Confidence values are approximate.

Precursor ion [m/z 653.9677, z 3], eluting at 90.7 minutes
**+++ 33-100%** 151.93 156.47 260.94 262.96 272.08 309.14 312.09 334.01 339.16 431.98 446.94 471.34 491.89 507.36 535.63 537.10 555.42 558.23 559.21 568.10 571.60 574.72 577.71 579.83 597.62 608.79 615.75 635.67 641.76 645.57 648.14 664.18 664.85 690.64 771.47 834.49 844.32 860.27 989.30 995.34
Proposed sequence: ADM[Oxidation]DALPLQEANTFDHR
Confidence: 99%
Could also be: n/a
Molecular formula: C82H126N24O30S
Calculated monoisotopic mass: 1958.8792 Da
Intensity explained: 21%
Backbone bonds with an ion: 6 of 16
Protein: Amidohydrolase (hipO, Q0K6J8)
Location: 75-91
Taxon: Cupriavidus necator
Measured neutral mass: 1958.881 Da
Interpreted peaks:
- y2, 312.09
- y7, 860.27
- y8, 989.30
- y10++, 615.75
- y11++, 664.18
- b3, 334.01
- p-H2O+++, 648.14

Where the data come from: organism=Cupriavidus necator H16. Sample conditions: strain: H16 (ATCC 17699); material: cell pellet; medium: defined minimal medium DSM 55 modified. Proteins were cut into peptides with trypsin. Tandem mass spectra were obtained on Orbitrap Fusion Lumos. The fragment scans are low resolution (about ±0.5 m/z).